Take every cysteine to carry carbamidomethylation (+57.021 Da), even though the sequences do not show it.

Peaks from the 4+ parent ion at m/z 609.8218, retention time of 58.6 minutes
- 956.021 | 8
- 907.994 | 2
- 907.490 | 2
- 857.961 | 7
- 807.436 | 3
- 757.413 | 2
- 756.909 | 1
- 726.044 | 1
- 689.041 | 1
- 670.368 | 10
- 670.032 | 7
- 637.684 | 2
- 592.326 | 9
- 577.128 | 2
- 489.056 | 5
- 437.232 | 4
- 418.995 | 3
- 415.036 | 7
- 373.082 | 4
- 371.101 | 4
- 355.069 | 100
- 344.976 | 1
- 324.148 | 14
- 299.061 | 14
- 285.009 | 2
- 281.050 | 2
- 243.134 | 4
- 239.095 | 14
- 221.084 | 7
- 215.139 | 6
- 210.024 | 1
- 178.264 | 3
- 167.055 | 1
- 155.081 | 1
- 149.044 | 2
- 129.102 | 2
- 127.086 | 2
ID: LEEGPPVTTVLTREDGLKYYR
Confidence in the match: 0.90
Modifications: none
Molecular formula: C109H174N28O35
Monoisotopic mass: 2435.2696 Da
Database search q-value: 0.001
Source protein: Pyruvate dehydrogenase E1 component subunit alpha, somatic form, mitochondrial (Pdha1, P35486)
Fragment assignments: a(2) (215.139) | b(2) (243.134) | y(16)(3+) (637.684) | y(17)(3+) (670.032) | y(17)(3+) iso1 (670.368) | y(18)(3+) (689.041) | y(12)(2+) (756.909) | y(12)(2+) iso1 (757.413) | y(13)(2+) (807.436) | y(14)(2+) (857.961) | y(15)(2+) (907.490) | y(15)(2+) iso1 (907.994) | y(16)(2+) (956.021)

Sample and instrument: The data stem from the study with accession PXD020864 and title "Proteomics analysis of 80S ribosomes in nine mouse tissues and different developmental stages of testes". Organism(s): Mus musculus. Proteolysis was carried out with trypsin. The measurements used Orbitrap Fusion Lumos as the mass spectrometer and HCD for fragmentation.